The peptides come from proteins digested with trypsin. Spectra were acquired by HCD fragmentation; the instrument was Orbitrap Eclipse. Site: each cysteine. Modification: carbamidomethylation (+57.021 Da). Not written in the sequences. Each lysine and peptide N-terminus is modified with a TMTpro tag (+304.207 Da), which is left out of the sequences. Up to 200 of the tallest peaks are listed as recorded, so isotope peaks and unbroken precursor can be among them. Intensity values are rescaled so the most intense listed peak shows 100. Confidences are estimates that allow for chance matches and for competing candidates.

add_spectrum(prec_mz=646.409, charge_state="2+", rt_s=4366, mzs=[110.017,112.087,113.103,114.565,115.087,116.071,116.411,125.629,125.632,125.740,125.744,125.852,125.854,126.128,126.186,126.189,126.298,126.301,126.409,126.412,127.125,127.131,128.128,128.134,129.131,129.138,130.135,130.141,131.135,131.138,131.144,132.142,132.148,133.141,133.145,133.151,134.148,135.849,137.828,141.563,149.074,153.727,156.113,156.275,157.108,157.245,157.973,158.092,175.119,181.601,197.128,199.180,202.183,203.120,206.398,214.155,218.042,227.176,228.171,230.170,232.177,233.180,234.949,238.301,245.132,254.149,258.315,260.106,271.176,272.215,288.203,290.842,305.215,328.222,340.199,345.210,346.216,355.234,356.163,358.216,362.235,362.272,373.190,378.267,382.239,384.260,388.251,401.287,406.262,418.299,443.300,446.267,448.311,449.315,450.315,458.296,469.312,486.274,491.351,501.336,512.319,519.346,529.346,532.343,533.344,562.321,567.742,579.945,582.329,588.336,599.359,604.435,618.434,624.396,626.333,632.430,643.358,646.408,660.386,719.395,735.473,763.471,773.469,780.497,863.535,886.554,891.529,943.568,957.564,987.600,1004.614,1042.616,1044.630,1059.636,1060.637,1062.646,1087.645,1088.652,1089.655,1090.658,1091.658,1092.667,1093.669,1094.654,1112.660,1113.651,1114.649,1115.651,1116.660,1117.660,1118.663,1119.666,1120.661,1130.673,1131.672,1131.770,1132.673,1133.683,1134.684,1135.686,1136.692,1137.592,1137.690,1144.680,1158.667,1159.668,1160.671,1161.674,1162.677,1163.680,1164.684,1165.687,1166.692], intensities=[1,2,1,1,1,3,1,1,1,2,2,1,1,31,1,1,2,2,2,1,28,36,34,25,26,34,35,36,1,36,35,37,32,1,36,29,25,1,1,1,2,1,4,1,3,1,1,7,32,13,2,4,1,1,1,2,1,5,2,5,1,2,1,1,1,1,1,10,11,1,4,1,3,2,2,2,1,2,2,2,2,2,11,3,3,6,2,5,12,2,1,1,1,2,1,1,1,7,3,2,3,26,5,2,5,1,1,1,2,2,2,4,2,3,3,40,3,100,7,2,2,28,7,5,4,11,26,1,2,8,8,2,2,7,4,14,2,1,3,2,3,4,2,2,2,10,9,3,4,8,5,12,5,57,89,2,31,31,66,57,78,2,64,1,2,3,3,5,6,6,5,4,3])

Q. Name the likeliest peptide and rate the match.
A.
1) TLIMQLLR 99%

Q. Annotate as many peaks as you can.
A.
646.408: precursor^2
632.430: b3
132.142: reporter ion
130.141: reporter ion
133.145: reporter ion
131.138: reporter ion
127.131: reporter ion
131.144: reporter ion
130.135: reporter ion
128.128: reporter ion
129.138: reporter ion
132.148: reporter ion
175.119: y1
126.128: reporter ion
133.151: reporter ion
127.125: reporter ion
763.471: b4
891.529: b5
519.346: b2
129.131: reporter ion
128.134: reporter ion
134.148: reporter ion
406.262: b1
886.554: y7
373.190: IMQ internal
271.176: y2-NH3
1004.614: b6
486.274: LIMQ internal
660.386: y5
773.469: y6
158.092: y1-NH3
384.260: y3-NH3
529.346: y4
401.287: y3
288.203: y2
863.535: a5
604.435: a3
643.358: y5-NH3
512.319: y4-NH3
491.351: a2
378.267: a1
305.215: tag ion
157.108: y1-H2O
501.336: b2-H2O
735.473: a4
358.216: LIM internal
112.087: Imm-R-NH3
355.234: QLL internal
131.135: reporter ion
133.141: reporter ion

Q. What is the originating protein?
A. 14-3-3 protein eta (Ywhah, P68510), residues 220 to 227 (other genes whose proteins hold it: 6).

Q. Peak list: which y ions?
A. y1, y2, y3, y4, y5, y6 and y7.

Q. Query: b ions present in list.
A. b1, b2, b3, b4, b5 and b6.